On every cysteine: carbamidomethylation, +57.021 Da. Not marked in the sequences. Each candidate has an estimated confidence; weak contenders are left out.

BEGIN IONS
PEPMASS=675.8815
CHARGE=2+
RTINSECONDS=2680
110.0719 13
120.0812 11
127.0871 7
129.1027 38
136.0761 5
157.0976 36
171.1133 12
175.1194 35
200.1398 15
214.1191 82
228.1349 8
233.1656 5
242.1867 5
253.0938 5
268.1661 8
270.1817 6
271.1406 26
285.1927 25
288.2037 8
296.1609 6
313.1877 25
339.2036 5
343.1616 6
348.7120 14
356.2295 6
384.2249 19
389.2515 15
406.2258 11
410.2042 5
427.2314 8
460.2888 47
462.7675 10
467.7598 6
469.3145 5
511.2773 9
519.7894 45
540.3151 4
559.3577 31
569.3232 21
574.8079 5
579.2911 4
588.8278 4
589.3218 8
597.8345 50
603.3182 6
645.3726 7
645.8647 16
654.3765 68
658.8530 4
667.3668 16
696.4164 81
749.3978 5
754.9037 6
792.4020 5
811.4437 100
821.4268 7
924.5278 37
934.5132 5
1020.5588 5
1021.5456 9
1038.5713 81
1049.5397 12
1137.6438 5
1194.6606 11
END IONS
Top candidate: (+43.01)-LGVNIDHVATLR
How sure: probable
Modifications: carbamylation on the N-terminus; Chemical formula: C58H99N19O18; Theoretical neutral mass: 1349.7415 Da; Intensity explained: 82%; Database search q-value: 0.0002; From protein: Pyridoxine 5'-phosphate synthase (pdxJ, A0A0S4KTP9); Taxon: Candidatus Nitrospira; Neutral mass: 1349.748 Da; Order taken from the database: none
Assigned peaks:
811.4437  y7
214.1191  b2
696.4164  y6
1038.5713  y9
597.8345  y11^2
460.2888  y4
519.7894  y9^2
129.1027  a1
924.5278  y8
157.0976  b1
175.1194  y1
559.3577  y5
271.1406  int GVN
313.1877  b3
285.1927  a3
569.3232  y10^2
384.2249  int GVNI
667.3668  precursor-17^2
389.2515  y3
200.1398  int NI-28
348.7120  y6^2
110.0719  immonium H
171.1133  int VA
1194.6606  y11
406.2258  y7^2
462.7675  y8^2
1021.5456  y9-17
511.2773  y9-17^2
427.2314  b4
589.3218  y11-17^2
288.2037  y2
228.1349  int NI
343.1616  int NID
410.2042  b4-17
792.4020  b7
1020.5588  y9-18
253.0938  int DH
1137.6438  y10
588.8278  b11^2
540.3151  b5

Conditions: Organism of origin: Candidatus Nitrospira inopinata. Proteomics of the comammox bacterium Nitrospira inopinata grown on guanidine or ammonium as sole substrate. The design compares protein expression between the two substrate treatments, with replicate cultures. Protease: trypsin. Instrument = Q Exactive HF; fragmentation = HCD.